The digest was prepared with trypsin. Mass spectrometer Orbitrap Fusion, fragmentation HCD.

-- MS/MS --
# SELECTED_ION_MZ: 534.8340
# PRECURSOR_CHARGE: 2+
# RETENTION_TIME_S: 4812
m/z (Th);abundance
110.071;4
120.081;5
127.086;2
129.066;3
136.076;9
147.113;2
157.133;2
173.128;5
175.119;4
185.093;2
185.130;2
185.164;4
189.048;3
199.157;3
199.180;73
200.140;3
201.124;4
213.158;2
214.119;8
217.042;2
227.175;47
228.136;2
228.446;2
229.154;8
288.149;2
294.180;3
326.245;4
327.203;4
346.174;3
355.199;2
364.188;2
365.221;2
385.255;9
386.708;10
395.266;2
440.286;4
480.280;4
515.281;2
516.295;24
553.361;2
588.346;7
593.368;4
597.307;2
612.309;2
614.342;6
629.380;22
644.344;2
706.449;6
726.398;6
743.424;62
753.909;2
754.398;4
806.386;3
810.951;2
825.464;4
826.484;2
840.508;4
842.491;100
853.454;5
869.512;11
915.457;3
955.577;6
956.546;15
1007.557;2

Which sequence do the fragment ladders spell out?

In neutral form, the 2+ precursor at m/z 534.8340 has a mass of 1067.653 Da.

y series, read from the C-terminus, beginning at water plus a proton (19.018):
y2 229.154: +210.136 = tentatively L/I + P, order unknown
y3 385.255: +156.101 = R
y4 516.295: +131.040 = M
y5 629.380: +113.085 = L/I
y6 743.424: +114.044 = N
y7 842.491: +99.067 = V
y8 955.577: +113.086 = L/I
Delta mass, final y ion to intact peptide (MH+): 113.08 = L/I

b ions, from the N-terminus, starting at a proton (1.007):
b2 227.175: +226.168 = maybe L/I + L/I
b3 326.245: +99.070 = V
b4 440.286: +114.041 = N
b? 840.508: +400.222 = unidentified residues
From the final b ion to the full peptide (MH+, water subtracted): 210.14 = tentatively L/I + P, order unknown

Sequence with mass gaps: LLVNLMR[210.136]. Leu and Ile weigh the same, so both are written L.

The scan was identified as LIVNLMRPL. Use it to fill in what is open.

- PL: calculated 210.137, observed 210.136
Peptide mass: 1067.653 Da (calculated).

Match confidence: 99%
Ion assignments:
int. IV-CO 185.164
a2+ 199.180
int. NL-CO 200.140
int. IV 213.158
int. VN 214.119
b2+ 227.175
int. NL 228.136
y2+ 229.154
int. MR 288.149
b3+ 326.245
int. IVN 327.203
y3+ 385.255
b4+ 440.286
y4+ 516.295
y5+ 629.380
y6-NH3+ 726.398
y6+ 743.424
y7-NH3+ 825.464
b7+ 840.508
y7+ 842.491
y8+ 955.577